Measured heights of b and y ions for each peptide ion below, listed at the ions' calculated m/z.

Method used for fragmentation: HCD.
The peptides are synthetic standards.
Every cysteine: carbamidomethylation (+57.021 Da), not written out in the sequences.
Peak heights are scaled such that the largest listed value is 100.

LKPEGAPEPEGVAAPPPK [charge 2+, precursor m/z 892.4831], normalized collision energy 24
242.1863   3 [b2]
244.1656   1 [y2]
341.2183   6 [y3]
438.2711   28 [y4]
468.2816   2 [b4]
509.3082   2 [y5]
580.3453   2 [y6]
594.8166   1 [y12²⁺]
596.3402   12 [b6]
736.4352   2 [y8]
771.8936   100 [y16²⁺]
822.4356   4 [b8]
835.9410   3 [y17²⁺]
962.5306   7 [y10]
1188.6259   27 [y12]
1259.6631   1 [y13]
1275.6580   1 [b13]
1316.6844   5 [y14]
1346.6951   15 [b14]
1443.7478   2 [b15]
1445.7271   1 [y15]
1542.7799   5 [y16]

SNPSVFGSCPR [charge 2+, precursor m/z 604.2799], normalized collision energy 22
202.0822   10 [b2]
272.1717   3 [y2]
386.1670   3 [b4]
432.2024   3 [y3]
485.2354   4 [b5]
503.7424   100 [y9²⁺]
519.2344   1 [y4]
576.2559   14 [y5]
632.3038   4 [b6]
723.3243   35 [y6]
822.3927   6 [y7]
909.4247   4 [y8]
1006.4775   16 [y9]

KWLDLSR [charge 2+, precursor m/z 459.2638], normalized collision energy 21
175.1190   3 [y1]
262.1510   2 [y2]
315.1815   9 [b2]
375.2350   18 [y3]
395.2163   4 [y6²⁺]
428.2656   4 [b3]
490.2620   17 [y4]
543.2925   10 [b4]
603.3461   62 [y5]
743.4086   1 [b6]
789.4254   100 [y6]

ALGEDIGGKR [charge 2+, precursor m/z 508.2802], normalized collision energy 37
175.1190   21 [y1]
185.1284   27 [b2]
242.1499   10 [b3]
265.6741   4 [y5²⁺]
303.2139   2 [y2]
323.1876   4 [y6²⁺]
360.2354   5 [y3]
371.1925   1 [b4]
387.7089   2 [y7²⁺]
416.2196   14 [y8²⁺]
417.2568   43 [y4]
472.7616   8 [y9²⁺]
486.2195   2 [b5]
530.3409   47 [y5]
645.3679   35 [y6]
774.4105   10 [y7]
831.4319   100 [y8]
944.5160   2 [y9]

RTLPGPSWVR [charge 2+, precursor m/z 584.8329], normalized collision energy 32
175.1190   100 [y1]
258.1561   10 [b2]
274.1874   3 [y2]
371.2401   22 [b3]
399.7165   14 [y7²⁺]
456.2585   12 [y8²⁺]
460.2667   3 [y3]
525.3143   14 [b5]
644.3515   8 [y5]
701.3729   8 [y6]
709.3992   36 [b7]
798.4257   72 [y7]
895.4785   36 [b8]
911.5098   19 [y8]
994.5469   34 [b9]
1012.5574   46 [y9]

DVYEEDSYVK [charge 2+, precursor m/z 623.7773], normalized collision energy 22
147.1128   7 [y1]
215.1026   46 [b2]
246.1812   3 [y2]
378.1660   12 [b3]
409.2445   2 [y3]
496.2766   4 [y4]
507.2086   6 [b4]
516.7297   100 [y8²⁺]
566.2639   2 [y9²⁺]
611.3035   8 [y5]
636.2512   2 [b5]
740.3461   28 [y6]
869.3887   39 [y7]
1032.4520   91 [y8]
1100.4419   2 [b9]

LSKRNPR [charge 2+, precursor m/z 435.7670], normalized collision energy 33
175.1190   100 [y1]
201.1234   27 [b2]
272.1717   55 [y2]
335.7090   36 [y5²⁺]
379.2250   45 [y6²⁺]
386.2146   45 [y3]
599.3624   45 [b5]
696.4152   18 [b6]

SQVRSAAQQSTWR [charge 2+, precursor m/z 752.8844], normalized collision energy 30
175.1190   90 [y1]
216.0979   100 [b2]
315.1663   10 [b3]
361.1983   15 [y2]
462.2459   8 [y3]
471.2674   41 [b4]
478.7491   10 [b9²⁺]
549.2780   15 [y4]
645.3391   15 [y11²⁺]
677.3365   28 [y5]
700.3737   13 [b7]
805.3951   15 [y6]
828.4323   44 [b8]
876.4323   46 [y7]
947.4694   36 [y8]
956.4908   31 [b9]
1034.5013   95 [y9]
1043.5228   13 [b10]
1144.5706   49 [b11]
1330.6498   41 [b12]

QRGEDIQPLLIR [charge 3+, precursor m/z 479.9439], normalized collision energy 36
175.1190   16 [y1]
285.1670   2 [b2]
288.2030   5 [y2]
293.6326   5 [b5²⁺]
306.2156   4 [y5²⁺]
401.2871   13 [y3]
471.2310   4 [b4]
514.3712   11 [y4]
586.2579   100 [b5]
611.4239   86 [y5]
699.3420   16 [b6]
739.4825   3 [y6]
827.4006   5 [b7]

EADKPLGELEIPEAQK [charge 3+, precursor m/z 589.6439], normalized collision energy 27
147.1128   2 [y1]
201.0870   1 [b2]
275.1714   2 [y2]
286.6556   24 [y5²⁺]
343.1976   5 [y6²⁺]
346.2085   6 [y3]
420.7085   1 [b8²⁺]
444.2089   2 [b4]
464.2609   1 [y8²⁺]
475.2511   3 [y4]
477.2505   2 [b9²⁺]
541.7719   4 [b10²⁺]
572.3038   100 [y5]
662.3614   1 [y12²⁺]
685.3879   20 [y6]
783.9223   4 [y14²⁺]
814.4305   17 [y7]
819.4409   1 [y15²⁺]
840.4098   9 [b8]
927.5146   3 [y8]
953.4938   3 [b9]
1082.5364   12 [b10]
1195.6205   1 [b11]

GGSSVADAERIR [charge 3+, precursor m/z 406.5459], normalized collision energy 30
115.0502   9 [b2]
175.1190   17 [y1]
202.0822   5 [b3]
222.6557   6 [y3²⁺]
287.1770   1 [y4²⁺]
288.2030   4 [y2]
322.6956   50 [y5²⁺]
380.2090   13 [y6²⁺]
415.7276   100 [y7²⁺]
465.2618   73 [y8²⁺]
508.7778   68 [y9²⁺]
552.2938   34 [y10²⁺]
580.8046   2 [y11²⁺]
644.3839   2 [y5]
759.4108   2 [y6]
830.4479   3 [y7]

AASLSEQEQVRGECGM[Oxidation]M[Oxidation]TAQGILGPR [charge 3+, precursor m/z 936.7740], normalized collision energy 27
143.0815   31 [b2]
175.1190   15 [y1]
230.1135   100 [b3]
272.1717   15 [y2]
329.1932   65 [y3]
343.1976   15 [b4]
430.2296   8 [b5]
442.2773   42 [y4]
555.3613   8 [y5]
600.3044   12 [b11²⁺]
603.8021   19 [y11²⁺]
612.3828   54 [y6]
687.3308   15 [b7]
712.3282   15 [y13²⁺]
740.4413   54 [y7]
773.3517   12 [b14²⁺]
811.4785   46 [y8]
816.3734   12 [b8]
883.4108   58 [y16²⁺]
912.5261   46 [y9]
932.9449   35 [y17²⁺]
944.4319   12 [b9]
996.9742   46 [y18²⁺]
1043.5004   19 [b10]
1059.5615   19 [y10]
1061.4955   27 [y19²⁺]
1098.9696   8 [b20²⁺]
1125.5248   50 [y20²⁺]
1190.0461   38 [y21²⁺]
1199.6014   35 [b11]
1233.5621   65 [y22²⁺]
1256.6229   12 [b12]
1263.6184   15 [y12]
1290.1041   12 [y23²⁺]
1385.6655   15 [b13]
1545.6962   12 [b14]
1609.7131   8 [y15]

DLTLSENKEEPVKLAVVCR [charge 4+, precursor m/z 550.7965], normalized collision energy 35
175.1190   35 [y1]
217.6126   2 [y3²⁺]
229.1183   100 [b2]
267.1469   2 [y4²⁺]
302.6654   1 [y5²⁺]
330.1660   30 [b3]
335.1496   19 [y2]
347.8794   3 [y9³⁺]
359.2074   3 [y6²⁺]
423.2549   41 [y7²⁺]
434.2180   43 [y3]
472.7891   3 [y8²⁺]
476.6061   2 [y12³⁺]
514.6205   8 [y13³⁺]
521.3155   35 [y9²⁺]
530.2820   2 [b5]
533.2864   55 [y4]
557.6346   5 [y14³⁺]
585.8368   7 [y10²⁺]
586.6453   64 [y15³⁺]
604.3235   97 [y5]
624.3400   37 [y16³⁺]
650.3581   14 [y11²⁺]
658.0226   65 [y17³⁺]
714.4056   11 [y12²⁺]
717.4076   64 [y6]
771.4271   15 [y13²⁺]
835.9484   8 [y14²⁺]
845.5026   20 [y7]
879.4644   62 [y15²⁺]
936.0064   1 [y16²⁺]
944.5710   3 [y8]
1170.6664   1 [y10]